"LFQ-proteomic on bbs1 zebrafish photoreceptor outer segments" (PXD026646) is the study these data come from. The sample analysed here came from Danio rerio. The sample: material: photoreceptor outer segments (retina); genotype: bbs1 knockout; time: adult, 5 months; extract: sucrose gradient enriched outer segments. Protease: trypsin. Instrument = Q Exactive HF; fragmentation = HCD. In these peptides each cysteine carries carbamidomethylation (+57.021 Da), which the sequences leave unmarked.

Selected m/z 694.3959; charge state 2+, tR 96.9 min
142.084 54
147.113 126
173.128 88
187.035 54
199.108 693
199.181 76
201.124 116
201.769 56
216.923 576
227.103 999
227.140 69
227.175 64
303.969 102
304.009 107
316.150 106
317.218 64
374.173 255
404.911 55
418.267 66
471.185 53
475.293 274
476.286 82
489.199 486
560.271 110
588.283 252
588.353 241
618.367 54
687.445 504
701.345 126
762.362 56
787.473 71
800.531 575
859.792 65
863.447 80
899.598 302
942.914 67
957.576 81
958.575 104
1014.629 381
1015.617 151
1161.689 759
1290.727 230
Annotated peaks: 147.113 (y_1), 317.218 (y_3), 418.267 (y_4), 475.293 (y_5), 687.445 (y_7), 800.531 (y_8), 899.598 (y_9), 1014.629 (y_10), 1161.689 (y_11), 1290.727 (y_12), 227.103 (b_2), 374.173 (b_3), 489.199 (b_4), 701.345 (b_6), 471.185 (b_4-H2O), 199.108 (a_2)
Sequences that fit:
- PEFDVIVLGTGLK	near certain
Mods: none
Molecular formula: C65H106N14O19
Error: +1.0 ppm
Matched intensity: 67%
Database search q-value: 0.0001
From protein: Rab GDP dissociation inhibitor (zgc:112334, A0A0R4IED7)
Residues the ladder does not order: V7-L8, G11-L12